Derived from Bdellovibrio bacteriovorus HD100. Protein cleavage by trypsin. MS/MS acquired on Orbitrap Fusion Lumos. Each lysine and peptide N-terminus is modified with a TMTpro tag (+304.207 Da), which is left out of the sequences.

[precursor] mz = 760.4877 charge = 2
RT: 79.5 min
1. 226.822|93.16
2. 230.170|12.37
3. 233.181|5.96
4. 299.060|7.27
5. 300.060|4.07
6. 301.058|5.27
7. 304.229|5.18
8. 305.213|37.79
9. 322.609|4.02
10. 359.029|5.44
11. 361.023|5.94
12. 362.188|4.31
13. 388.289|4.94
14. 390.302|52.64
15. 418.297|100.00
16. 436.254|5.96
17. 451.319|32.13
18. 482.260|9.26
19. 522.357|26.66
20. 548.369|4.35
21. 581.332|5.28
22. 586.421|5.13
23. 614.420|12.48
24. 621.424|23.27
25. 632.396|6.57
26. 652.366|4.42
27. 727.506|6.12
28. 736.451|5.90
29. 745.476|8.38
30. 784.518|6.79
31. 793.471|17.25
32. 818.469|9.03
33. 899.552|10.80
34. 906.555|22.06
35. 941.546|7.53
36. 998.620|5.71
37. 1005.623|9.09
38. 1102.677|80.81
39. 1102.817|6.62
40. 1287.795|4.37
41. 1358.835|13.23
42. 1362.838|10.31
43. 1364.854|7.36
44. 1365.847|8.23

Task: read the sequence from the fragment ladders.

The uncharged mass of the precursor at m/z 760.4877 (2+) is 1518.961 Da.

y series, C-terminal end first, starting from the mass of water plus a proton (19.018):
y1 451.319: +432.301 = K(+304.21)
y2 522.357: +71.038 = A
y3 621.424: +99.067 = V
y4 736.451: +115.027 = D
y5 793.471: +57.020 = G
y6 906.555: +113.084 = L/I
y7 1005.623: +99.068 = V
y8 1102.677: +97.054 = P
The last y ion falls 417.29 short of MH+, which corresponds to L/I with the terminal +304.21

b ladder, read from the N-terminal end, beginning with a proton (1.007):
b1 418.297: +417.290 = L/I with the terminal +304.21
b3 614.420: +196.123 = possibly P + V
b4 727.506: +113.086 = L/I
b5 784.518: +57.012 = G
b6 899.552: +115.034 = D
b7 998.620: +99.068 = V
Delta mass, final b ion to full peptide (MH+ minus water): 503.34 = possibly A + K(+304.21)

For the matched peptide, IPVLGDVAK, the calculated mass is 1518.963 Da. The ladders do not distinguish L from I.

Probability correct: 99%
Fragment annotation: [(305.213, "whole tag"), (390.302, "a1+"), (418.297, "b1+"), (451.319, "y1+"), (482.260, "internal-PVLGD"), (522.357, "y2+"), (581.332, "internal-PVLGDV"), (586.421, "a3+"), (614.420, "b3+"), (621.424, "y3+"), (727.506, "b4+"), (736.451, "y4+"), (784.518, "b5+"), (793.471, "y5+"), (899.552, "b6+"), (906.555, "y6+"), (998.620, "b7+"), (1005.623, "y7+"), (1102.677, "y8+")]